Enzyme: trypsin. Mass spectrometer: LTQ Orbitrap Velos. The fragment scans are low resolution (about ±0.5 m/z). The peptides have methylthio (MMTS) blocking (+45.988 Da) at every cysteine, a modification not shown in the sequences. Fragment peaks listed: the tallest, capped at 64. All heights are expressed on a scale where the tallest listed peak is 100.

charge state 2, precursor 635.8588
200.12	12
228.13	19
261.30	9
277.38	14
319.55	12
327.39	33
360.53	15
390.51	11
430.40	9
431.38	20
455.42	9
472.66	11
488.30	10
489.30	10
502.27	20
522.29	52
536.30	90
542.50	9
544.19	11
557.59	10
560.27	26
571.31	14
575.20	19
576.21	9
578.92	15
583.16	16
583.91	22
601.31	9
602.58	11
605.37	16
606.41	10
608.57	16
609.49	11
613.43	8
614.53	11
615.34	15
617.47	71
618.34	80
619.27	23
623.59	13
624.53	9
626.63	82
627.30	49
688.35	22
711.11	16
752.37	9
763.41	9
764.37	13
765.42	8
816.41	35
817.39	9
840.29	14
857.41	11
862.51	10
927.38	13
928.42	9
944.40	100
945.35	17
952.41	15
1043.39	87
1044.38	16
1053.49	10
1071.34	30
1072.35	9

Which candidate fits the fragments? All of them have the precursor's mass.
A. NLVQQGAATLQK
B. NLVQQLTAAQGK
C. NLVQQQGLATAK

NLVQQQGLATAK, option C. A count of matched b and y ions gives 14 for A, 12 for B and 17 for C.

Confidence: confident, 99%
Peak identities: y9 at 944.40, y10 at 1043.39, precursor-H2O++ at 626.63, y10++ at 522.29, y8 at 816.41, b3 at 327.39, y6 at 560.27, y7 at 688.35, b2 at 228.13, y9 M+1 at 945.35, b5 at 583.16, y10 M+1 at 1044.38, y11++ at 578.92, b9 at 952.41, y9-NH3 at 927.38, a2 or y2-H2O at 200.12, y9++ at 472.66, b10 at 1053.49, y8 M+1 at 817.39, y9-NH3 M+1 at 928.42